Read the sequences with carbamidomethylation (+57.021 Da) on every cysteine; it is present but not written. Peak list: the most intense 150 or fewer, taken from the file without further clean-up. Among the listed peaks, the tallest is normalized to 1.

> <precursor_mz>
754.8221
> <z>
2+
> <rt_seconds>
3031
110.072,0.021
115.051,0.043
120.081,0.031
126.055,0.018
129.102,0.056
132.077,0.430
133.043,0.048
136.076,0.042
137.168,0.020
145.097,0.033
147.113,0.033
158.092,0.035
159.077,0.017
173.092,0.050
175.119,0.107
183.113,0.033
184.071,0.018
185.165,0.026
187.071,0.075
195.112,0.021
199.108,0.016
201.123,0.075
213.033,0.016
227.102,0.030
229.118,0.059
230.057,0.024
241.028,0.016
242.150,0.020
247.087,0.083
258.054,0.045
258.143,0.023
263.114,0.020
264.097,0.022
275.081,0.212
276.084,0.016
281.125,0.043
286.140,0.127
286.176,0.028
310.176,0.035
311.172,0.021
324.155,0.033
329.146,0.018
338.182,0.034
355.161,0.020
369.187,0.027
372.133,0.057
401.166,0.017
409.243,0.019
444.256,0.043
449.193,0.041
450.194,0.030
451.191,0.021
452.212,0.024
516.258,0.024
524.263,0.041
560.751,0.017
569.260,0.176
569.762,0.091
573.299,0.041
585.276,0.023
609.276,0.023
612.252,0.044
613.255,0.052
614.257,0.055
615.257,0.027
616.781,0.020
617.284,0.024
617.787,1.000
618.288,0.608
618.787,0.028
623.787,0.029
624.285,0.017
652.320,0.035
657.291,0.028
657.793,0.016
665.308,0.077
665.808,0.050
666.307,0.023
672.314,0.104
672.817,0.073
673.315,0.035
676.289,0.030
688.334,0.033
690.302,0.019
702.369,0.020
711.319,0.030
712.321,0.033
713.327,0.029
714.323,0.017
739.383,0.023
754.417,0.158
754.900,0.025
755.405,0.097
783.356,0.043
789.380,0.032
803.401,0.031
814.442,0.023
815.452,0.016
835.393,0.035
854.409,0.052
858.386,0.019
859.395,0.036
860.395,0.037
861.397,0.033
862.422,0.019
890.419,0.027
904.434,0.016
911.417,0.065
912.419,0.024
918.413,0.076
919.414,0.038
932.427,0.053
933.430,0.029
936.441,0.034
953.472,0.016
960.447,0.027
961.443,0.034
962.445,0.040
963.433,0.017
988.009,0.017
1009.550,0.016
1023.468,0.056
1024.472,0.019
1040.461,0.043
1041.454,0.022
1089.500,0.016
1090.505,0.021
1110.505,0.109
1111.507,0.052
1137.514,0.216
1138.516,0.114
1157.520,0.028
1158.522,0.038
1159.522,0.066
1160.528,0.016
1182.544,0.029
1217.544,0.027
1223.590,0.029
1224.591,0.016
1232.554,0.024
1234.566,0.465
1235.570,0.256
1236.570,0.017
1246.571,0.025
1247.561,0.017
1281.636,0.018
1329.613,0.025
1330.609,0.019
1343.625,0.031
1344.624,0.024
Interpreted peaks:
  133.043 immonium C(cam)
  136.076 immonium Y
  158.092 y1-17
  175.119 y1
  195.112 int(PP)
  199.108 int(PE-28)
  227.102 int(PE)
  247.087 a2
  258.054 b2-17
  275.081 b2
  276.084 b2 M+1
  324.155 int(PPE)
  338.182 y2
  355.161 int(PEQ)
  372.133 b3
  452.212 int(PPEQ)
  524.263 y3
  560.751 y8-17(2+)
  569.260 y8(2+)
  569.762 y8(2+) M+1
  609.276 y9-17(2+)
  614.257 int(PEQMQ)
  615.257 int(PEQMQ) M+1
  617.787 y9(2+)
  618.288 y9(2+) M+1
  618.787 y9(2+) M+2
  652.320 y4
  783.356 y5
  911.417 y6
  912.419 y6 M+1
  1040.461 y7
  1137.514 y8
  1138.516 y8 M+1
  1217.544 y9-17
  1234.566 y9
  1235.570 y9 M+1
  1236.570 y9 M+2
Top candidate: NCPPEQMQWYR 99%
Modified residues: only the fixed ones
Molecular formula: C65H93N19O19S2
Mass error: -2.7 ppm
Intensity explained: 49%
Bond coverage: 9 of 10
Protein: Light harvesting complex protein (LHCP5, D8LDI3)
Protein's organism: Ectocarpus siliculosus
Observed mass: 1507.630 Da
Stretches of unproven order: N1-C2

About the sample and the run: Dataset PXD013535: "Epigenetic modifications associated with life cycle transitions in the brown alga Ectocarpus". Taxonomy: Ectocarpus siliculosus. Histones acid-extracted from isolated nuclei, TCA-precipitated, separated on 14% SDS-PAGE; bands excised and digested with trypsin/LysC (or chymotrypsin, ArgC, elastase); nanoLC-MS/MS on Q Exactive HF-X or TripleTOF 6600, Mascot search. Recorded for this sample: strain: Ec32; material: histones from isolated nuclei; extract: acid-extracted histones, SDS-PAGE gel band, protease digest. The proteins underwent trypsin digestion. Acquisition: HCD on Q Exactive HF-X.